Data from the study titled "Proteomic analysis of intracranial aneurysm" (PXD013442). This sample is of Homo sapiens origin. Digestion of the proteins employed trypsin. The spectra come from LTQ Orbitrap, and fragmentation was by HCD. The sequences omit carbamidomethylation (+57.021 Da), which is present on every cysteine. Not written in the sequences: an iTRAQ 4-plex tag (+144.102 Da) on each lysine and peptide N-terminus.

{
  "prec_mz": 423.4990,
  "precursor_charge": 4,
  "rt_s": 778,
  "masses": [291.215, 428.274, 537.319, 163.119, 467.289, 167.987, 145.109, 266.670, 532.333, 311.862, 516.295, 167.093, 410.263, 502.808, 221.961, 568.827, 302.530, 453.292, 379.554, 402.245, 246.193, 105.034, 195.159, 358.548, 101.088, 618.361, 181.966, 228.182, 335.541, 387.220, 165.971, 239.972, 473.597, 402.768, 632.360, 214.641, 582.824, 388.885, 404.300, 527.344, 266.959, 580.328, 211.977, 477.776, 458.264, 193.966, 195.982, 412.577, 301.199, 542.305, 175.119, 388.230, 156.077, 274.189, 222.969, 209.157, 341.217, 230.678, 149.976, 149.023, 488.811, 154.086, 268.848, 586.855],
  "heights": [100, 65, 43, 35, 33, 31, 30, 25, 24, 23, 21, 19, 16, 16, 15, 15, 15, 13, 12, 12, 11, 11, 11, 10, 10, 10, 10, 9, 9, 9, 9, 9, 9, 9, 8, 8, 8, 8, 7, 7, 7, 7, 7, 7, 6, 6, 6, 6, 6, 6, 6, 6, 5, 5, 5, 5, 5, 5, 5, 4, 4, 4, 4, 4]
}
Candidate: KDKEACVHK
Assignment confidence: 0.99
Modifications: only the fixed ones
Backbone bonds with an ion: 8 of 8
Protein's organism: Homo sapiens
Residues the ladder does not order: none
Assigned peaks:
  291.215 y1 +K
  428.274 y2 +H
  214.641 y2++
  527.344 y3 +V
  580.328 y7++
  387.220 y7+++
  209.157 b1++ +K
  532.333 b2 +D
  266.670 b2++
  402.768 b3++ +K
  268.848 b3+++
  467.289 b4++ +E
  311.862 b4+++
  502.808 b5++ +A
  335.541 b5+++
  582.824 b6++ +C
  388.885 b6+++
  632.360 b7++ +V
  274.189 y1-NH3
  410.263 y2-H2O
  388.230 internal-DK
  402.245 internal-KE
  145.109 intact tag